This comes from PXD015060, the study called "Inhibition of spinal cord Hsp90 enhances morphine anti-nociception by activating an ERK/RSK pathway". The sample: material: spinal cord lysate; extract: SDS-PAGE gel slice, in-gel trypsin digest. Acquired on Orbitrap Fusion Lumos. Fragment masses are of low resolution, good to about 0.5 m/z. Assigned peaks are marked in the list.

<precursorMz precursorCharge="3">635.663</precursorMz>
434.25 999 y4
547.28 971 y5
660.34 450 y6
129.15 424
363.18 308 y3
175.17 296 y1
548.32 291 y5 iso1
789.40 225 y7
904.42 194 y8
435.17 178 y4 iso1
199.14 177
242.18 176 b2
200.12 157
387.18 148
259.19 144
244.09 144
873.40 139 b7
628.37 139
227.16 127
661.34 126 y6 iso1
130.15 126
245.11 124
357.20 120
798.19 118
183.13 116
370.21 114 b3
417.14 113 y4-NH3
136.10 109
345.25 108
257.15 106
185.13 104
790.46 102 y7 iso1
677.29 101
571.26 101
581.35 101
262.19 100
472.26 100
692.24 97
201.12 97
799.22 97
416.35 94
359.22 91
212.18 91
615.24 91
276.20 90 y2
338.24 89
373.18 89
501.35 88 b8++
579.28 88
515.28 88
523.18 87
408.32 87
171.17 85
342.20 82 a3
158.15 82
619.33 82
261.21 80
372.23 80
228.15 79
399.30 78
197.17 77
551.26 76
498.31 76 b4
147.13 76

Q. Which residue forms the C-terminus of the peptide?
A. R = arginine.

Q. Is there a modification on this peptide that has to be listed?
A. Affirmative: oxidation on M5.

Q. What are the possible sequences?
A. LKQQM(+15.99)LDQDELLASTR
Confidence: 99%

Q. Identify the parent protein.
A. Kinesin heavy chain isoform 5C (Kif5c, P28738), residues 444 to 459.

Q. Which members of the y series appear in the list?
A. y1, y2, y3, y4, y5, y6, y7 and y8.

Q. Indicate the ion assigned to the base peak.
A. Ion: y4. m/z: 434.25. Corresponds to the last 4 residues (ASTR), charge 1+.